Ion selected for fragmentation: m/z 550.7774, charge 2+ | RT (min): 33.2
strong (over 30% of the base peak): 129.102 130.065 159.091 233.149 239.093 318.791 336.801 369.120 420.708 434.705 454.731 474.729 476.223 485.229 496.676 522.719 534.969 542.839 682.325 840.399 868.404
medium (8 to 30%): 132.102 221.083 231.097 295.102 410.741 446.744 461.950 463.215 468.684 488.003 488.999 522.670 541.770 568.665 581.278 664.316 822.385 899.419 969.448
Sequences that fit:
- GRHETTWTI	0.98
Monoisotopic mass: 1099.5411 Da; Precursor error: -0.7 ppm; Share of listed intensity explained: 32%; Source protein: Mitochondrial Rho GTPase 2 (RHOT2, Q8IXI1); Position in protein: 262-270; Species: Homo sapiens; Neutral mass: 1099.540 Da
What each peak is: {"868.40": "b7", "233.15": "y2", "682.33": "b6", "485.23": "b8++", "476.22": "b8-H2O++", "434.71": "b7++", "159.09": "W immonium", "664.32": "b6-H2O", "541.77": "precursor-H2O++", "969.45": "b8", "132.10": "y1", "581.28": "b5"}

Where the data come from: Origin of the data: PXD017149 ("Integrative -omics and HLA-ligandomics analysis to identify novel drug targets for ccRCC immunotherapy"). The sample material stems from Homo sapiens. The sample: material: tumor tissue; clinical group: clear cell renal cell carcinoma; extract: HLA class I peptides (W6/32 immunoprecipitation). No protease digestion was performed before the peptides were measured. The measurements used LTQ Orbitrap as the mass spectrometer and HCD for fragmentation.